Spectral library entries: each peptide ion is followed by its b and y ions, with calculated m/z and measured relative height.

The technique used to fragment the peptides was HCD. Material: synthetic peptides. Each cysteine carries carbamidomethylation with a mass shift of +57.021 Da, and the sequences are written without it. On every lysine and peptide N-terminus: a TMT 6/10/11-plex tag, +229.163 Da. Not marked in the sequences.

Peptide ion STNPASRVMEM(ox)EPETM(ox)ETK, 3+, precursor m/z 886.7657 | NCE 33
317.202 : 40 (b1+)
376.276 : 84 (y1+)
418.250 : 26 (b2+)
472.262 : 34 (b7++)
477.323 : 80 (y2+)
521.796 : 8 (b8++)
532.293 : 100 (b3+)
587.316 : 20 (b9++)
606.366 : 38 (y3+)
629.346 : 8 (b4+)
651.837 : 37 (b10++)
700.383 : 37 (b5+)
753.401 : 12 (y4+)
787.415 : 18 (b6+)
789.876 : 11 (b12++)
854.449 : 15 (y5+)
943.516 : 5 (b7+)
983.492 : 8 (y6+)
1080.544 : 14 (y7+)
1209.587 : 8 (y8+)
1302.667 : 15 (b10+)

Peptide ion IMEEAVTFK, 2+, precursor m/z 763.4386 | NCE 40
343.254 : 100 (b1+)
376.276 : 71 (y1+)
474.295 : 37 (b2+)
523.344 : 40 (y2+)
603.337 : 39 (b3+)
624.392 : 56 (y3+)
723.460 : 18 (y4+)
732.380 : 56 (b4+)
794.497 : 16 (y5+)
803.417 : 57 (b5+)
902.485 : 21 (b6+)
923.540 : 9 (y6+)
1003.533 : 9 (b7+)
1052.583 : 5 (y7+)
1183.623 : 10 (y8+)

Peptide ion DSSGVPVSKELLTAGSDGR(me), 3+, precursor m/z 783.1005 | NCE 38
189.135 : 9 (y1+)
246.156 : 100 (y2+)
345.197 : 18 (b1+)
361.183 : 2 (y3+)
432.229 : 6 (b2+)
505.237 : 7 (y5+)
519.261 : 6 (b3+)
576.274 : 32 (y6+)
658.385 : 9 (b9++)
675.351 : 42 (b5+)
677.321 : 12 (y7+)
695.399 : 4 (y11++)
722.906 : 25 (b10++)
738.915 : 9 (y12++)
772.404 : 3 (b6+)
779.448 : 19 (b11++)
788.449 : 2 (y13++)
790.405 : 11 (y8+)
835.990 : 12 (b12++)
836.975 : 30 (y14++)
871.472 : 6 (b7+)
886.509 : 6 (y15++)
903.489 : 7 (y9+)
915.020 : 2 (y16++)
922.032 : 3 (b14++)
950.543 : 2 (b15++)
958.536 : 4 (y17++)
994.059 : 1 (b16++)
1002.052 : 6 (y18++)
1032.532 : 5 (y10+)
1051.573 : 19 (b17++)
1080.083 : 2 (b18++)
1476.822 : 2 (y12+)
1672.943 : 2 (y14+)

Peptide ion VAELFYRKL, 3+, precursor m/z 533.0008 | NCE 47
132.102 : 2 (y1+)
323.234 : 1 (y3++)
329.239 : 32 (b1+)
400.276 : 37 (b2+)
478.300 : 4 (y5++)
489.360 : 29 (y2+)
529.318 : 100 (b3+)
534.842 : 8 (y6++)
599.363 : 2 (y7++)
634.882 : 5 (y8++)
642.402 : 38 (b4+)
645.461 : 2 (y3+)
789.471 : 13 (b5+)
808.524 : 2 (y4+)
952.534 : 3 (b6+)
955.593 : 3 (y5+)
1068.677 : 2 (y6+)
1268.756 : 4 (y8+)

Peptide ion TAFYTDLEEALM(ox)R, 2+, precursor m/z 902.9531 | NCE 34
175.119 : 54 (y1+)
331.218 : 58 (b1+)
402.255 : 63 (b2+)
506.276 : 15 (y4+)
549.323 : 45 (b3+)
635.318 : 11 (y5+)
712.387 : 23 (b4+)
813.434 : 82 (b5+)
877.445 : 12 (y7+)
928.461 : 100 (b6+)
1041.545 : 26 (b7+)
1170.588 : 21 (b8+)
1256.583 : 14 (y10+)
1299.631 : 17 (b9+)
1370.668 : 23 (b10+)
1403.651 : 8 (y11+)
1483.752 : 12 (b11+)